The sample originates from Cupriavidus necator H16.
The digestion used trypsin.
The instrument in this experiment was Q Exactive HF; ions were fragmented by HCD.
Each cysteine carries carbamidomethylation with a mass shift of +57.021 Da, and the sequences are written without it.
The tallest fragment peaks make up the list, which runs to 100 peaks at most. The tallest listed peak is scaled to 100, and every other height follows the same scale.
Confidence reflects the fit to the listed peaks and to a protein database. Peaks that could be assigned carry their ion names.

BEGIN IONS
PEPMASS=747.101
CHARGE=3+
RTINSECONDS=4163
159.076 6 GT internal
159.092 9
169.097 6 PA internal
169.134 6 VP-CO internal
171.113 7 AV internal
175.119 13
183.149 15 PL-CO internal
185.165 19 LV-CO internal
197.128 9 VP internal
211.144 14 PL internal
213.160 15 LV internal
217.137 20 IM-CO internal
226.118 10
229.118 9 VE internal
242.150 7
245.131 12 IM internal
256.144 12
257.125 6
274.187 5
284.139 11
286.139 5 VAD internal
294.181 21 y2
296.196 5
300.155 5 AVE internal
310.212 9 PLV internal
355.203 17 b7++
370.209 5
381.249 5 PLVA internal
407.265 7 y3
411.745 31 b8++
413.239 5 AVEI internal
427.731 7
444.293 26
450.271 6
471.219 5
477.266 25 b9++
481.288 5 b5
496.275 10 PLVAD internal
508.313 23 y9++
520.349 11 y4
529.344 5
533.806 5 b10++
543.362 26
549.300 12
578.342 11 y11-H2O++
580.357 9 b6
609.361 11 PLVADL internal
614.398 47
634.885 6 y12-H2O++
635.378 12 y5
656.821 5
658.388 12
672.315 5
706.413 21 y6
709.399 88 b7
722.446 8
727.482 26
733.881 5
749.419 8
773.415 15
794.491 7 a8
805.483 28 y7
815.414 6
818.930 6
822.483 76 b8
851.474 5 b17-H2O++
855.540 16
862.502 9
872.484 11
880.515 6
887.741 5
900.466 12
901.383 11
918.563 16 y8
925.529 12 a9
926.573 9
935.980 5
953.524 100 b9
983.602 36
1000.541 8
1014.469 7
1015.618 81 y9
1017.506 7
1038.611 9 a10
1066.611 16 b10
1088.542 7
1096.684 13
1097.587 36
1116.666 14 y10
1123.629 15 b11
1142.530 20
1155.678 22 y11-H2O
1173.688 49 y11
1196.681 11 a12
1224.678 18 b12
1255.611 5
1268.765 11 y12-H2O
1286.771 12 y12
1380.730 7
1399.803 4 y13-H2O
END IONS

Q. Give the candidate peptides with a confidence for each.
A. {"GRVPAVEIMIGTPLVADLIFK": "99%"}